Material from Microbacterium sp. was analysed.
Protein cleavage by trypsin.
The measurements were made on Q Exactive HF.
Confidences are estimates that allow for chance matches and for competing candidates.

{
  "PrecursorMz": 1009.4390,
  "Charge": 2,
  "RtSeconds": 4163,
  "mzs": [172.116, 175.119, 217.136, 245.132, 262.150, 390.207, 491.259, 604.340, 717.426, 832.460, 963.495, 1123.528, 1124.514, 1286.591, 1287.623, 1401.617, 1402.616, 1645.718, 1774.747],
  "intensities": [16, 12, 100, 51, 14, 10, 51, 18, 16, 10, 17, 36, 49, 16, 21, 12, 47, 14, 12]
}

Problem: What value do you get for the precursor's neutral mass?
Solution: 2016.863 Da; that is (m/z − 1.00728) times 2.

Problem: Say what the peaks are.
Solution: y(1) at 175.119, y(2) at 262.150, y(3) at 390.207, y(4) at 491.259, y(5) at 604.340, y(6) at 717.426, y(7) at 832.460, y(8) at 963.495, y(9) at 1123.528, y(10) at 1286.591, y(11) at 1401.617, b(2) at 245.132, a(2) at 217.136

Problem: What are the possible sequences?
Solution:
- MIENEDYC[+57.0215]MDIITQSR [high, 99%]

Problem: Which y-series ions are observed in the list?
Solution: y1, y2, y3, y4, y5, y6, y7, y8, y9, y10 and y11.

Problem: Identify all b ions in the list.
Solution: b2.

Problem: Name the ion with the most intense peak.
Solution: At m/z 217.136: a(2), corresponding to the first 2 residues (MI), charge 1+, minus CO.